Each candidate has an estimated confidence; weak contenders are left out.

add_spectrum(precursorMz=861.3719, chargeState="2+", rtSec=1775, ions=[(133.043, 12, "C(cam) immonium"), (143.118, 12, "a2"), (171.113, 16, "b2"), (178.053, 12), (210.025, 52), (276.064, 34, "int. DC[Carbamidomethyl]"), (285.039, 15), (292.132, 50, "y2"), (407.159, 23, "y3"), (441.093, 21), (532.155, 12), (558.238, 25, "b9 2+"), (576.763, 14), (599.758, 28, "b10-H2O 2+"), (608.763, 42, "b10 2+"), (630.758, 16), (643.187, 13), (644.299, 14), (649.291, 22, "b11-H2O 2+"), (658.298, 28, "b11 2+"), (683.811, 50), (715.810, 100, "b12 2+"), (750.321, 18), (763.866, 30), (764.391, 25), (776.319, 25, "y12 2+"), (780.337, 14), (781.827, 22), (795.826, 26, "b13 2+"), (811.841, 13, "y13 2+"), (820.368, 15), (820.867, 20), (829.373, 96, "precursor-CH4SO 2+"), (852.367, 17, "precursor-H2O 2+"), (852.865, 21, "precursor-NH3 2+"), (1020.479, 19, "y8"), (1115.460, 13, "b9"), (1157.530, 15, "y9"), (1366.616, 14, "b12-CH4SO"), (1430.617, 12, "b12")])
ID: VASC[Carbamidomethyl]M[Oxidation]HRQETVDC[Carbamidomethyl]L
Match confidence: firm
Modifications: carbamidomethylation on C4, oxidation on M5 and carbamidomethylation on C13
Molecular formula: C67H112N22O25S3
Theoretical neutral mass: 1720.7331 Da
Cleavages seen: 9 of 13
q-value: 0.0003
Protein: Calcium/calmodulin-dependent protein kinase type II subunit alpha (CAMK2A, Q9UQM7)
Location: 277-290
Taxon: Homo sapiens
Neutral mass: 1720.729 Da
Stretches of unproven order: S3-M5, R7-E9

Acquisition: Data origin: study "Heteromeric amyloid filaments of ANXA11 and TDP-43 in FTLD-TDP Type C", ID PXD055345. Taxonomy: Homo sapiens. Sample details: material: prefrontal cortex, sarkosyl-insoluble filament extract; clinical group: FTLD-TDP type C; extract: sarkosyl-insoluble, chymotrypsin digest; fraction: 1. Protease for the digest: chymotrypsin. Run on Q Exactive Plus, fragmented with HCD.